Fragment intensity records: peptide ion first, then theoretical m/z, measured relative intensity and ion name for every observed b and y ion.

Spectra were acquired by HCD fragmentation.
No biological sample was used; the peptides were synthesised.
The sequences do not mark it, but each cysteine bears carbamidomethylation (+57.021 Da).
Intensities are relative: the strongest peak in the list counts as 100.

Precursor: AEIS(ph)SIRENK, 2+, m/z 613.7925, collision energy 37
[
147.113	23 y1
201.087	100 b2
261.156	26 y2
314.171	3 b3
373.711	2 y6++
390.198	5 y3
457.211	2 y7++
546.299	27 y4
659.383	22 y5
746.416	34 y6
837.387	1 b7
913.414	8 y7
966.429	1 b8
]

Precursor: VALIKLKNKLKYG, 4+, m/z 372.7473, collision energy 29
[
171.113	12 b2
239.103	23 y2
284.197	3 b3
304.692	2 y5++
361.713	6 y6++
367.198	14 y3
402.264	13 y10+++
425.761	5 y7++
439.959	40 y11+++
463.638	84 y12+++
480.282	12 y4
482.303	20 y8++
546.350	78 y9++
602.892	100 y10++
608.377	9 y5
659.434	12 y11++
722.420	10 y6
850.515	10 y7
963.599	15 y8
]

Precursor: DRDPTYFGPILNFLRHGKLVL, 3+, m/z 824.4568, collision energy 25
[
387.162	100 b3
768.878	33 b13++
952.416	67 b8
]

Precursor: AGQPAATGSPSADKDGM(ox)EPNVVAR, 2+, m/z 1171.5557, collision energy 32
[
129.066	9 b2
175.119	21 y1
246.156	16 y2
257.124	26 b3
345.224	12 y3
354.177	7 b4
425.214	21 b5
444.293	9 y4
496.251	26 b6
597.299	12 b7
655.389	70 y6
741.353	30 b9
784.431	9 y7
801.383	14 y15++
923.934	19 y18++
959.452	14 y19++
988.488	42 y9
1043.497	100 y21++
1103.515	14 y10
1231.610	23 y11
1346.637	12 y12
1354.623	14 b15
1601.759	44 y15
1688.791	12 y16
1745.812	21 y17
1846.860	7 y18
]

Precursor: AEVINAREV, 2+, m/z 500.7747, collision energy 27
[
118.086	2 y1
201.087	90 b2
300.155	47 b3
351.201	5 y6++
400.735	9 y7++
403.230	6 y3
413.239	5 b4
465.256	2 y8++
474.267	17 y4
588.310	100 y5
701.394	99 y6
754.421	3 b7
800.462	77 y7
883.463	2 b8
929.505	2 y8
]

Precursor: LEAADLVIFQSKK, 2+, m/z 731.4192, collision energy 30
[
147.113	12 y1
243.134	100 b2
275.208	8 y2
314.171	50 b3
362.240	17 y3
385.208	12 b4
481.805	2 y8++
490.298	15 y4
500.235	27 b5
539.319	6 y9++
574.837	12 y10++
610.356	62 y11++
613.319	17 b6
637.367	54 y5
674.877	25 y12++
712.388	14 b7
750.451	87 y6
825.472	5 b8
849.519	73 y7
962.603	41 y8
1077.630	59 y9
1148.667	44 y10
1219.704	76 y11
1348.747	7 y12
]

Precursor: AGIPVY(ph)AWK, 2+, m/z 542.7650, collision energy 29
[
147.113	1 y1
242.150	4 b3
404.229	1 y3
422.194	100 y6++
478.736	2 y7++
647.259	8 y4
746.327	5 y5
843.380	65 y6
]

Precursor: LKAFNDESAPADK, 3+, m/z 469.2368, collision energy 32
[
147.113	7 y1
215.618	21 y4++
242.186	8 b2
251.137	2 y5++
262.140	22 y2
313.223	3 b3
333.177	14 y3
345.184	6 b6++
430.230	100 y4
460.292	2 b4
501.267	17 y5
574.335	3 b5
588.299	50 y6
646.810	3 y12++
689.362	15 b6
717.341	5 y7
818.404	3 b7
832.368	2 y8
905.436	3 b8
946.411	1 y9
]

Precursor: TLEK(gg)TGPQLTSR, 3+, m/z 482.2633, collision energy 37
[
175.119	25 y1
215.139	65 b2
262.151	22 y2
293.663	2 b4++
344.187	10 b5++
351.201	20 y6++
363.199	84 y3
379.711	2 y7++
476.283	100 y4
551.304	6 y9++
586.320	6 b4
604.341	40 y5
701.394	48 y6
744.389	3 b6
758.416	85 y7
841.441	10 b7
859.463	98 y8
1101.601	3 y9
]